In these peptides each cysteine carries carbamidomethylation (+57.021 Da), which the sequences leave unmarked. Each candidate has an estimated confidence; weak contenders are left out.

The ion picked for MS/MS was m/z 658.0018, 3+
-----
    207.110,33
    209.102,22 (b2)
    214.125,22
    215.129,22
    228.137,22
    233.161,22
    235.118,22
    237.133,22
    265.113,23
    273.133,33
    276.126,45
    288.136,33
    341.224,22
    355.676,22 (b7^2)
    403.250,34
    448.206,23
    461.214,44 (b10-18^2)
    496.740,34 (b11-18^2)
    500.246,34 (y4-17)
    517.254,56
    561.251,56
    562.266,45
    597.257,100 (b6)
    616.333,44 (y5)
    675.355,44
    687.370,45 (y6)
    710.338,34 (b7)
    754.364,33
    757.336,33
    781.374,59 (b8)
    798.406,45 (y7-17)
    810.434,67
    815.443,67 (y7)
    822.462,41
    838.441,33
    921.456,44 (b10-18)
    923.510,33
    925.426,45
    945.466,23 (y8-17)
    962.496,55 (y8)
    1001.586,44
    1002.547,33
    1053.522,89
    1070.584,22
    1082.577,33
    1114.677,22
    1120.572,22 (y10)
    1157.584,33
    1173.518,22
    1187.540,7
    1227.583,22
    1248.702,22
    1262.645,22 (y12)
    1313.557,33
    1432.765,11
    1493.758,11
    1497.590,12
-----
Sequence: HATTGELAASAFQAVNIDR
Conf.: 99%
Mods: none; Calculated mass: 1970.9810 Da; Intensity explained: 36%; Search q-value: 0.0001; Precursor neutral mass: 1970.984 Da; Residues the ladder does not order: H1-A2, T3-E6, S10-A11, V15-R19

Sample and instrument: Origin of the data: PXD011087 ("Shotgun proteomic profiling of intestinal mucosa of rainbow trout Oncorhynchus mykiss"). Taxon: Oncorhynchus mykiss. The enzyme used for digestion was trypsin. The data come from TripleTOF 5600.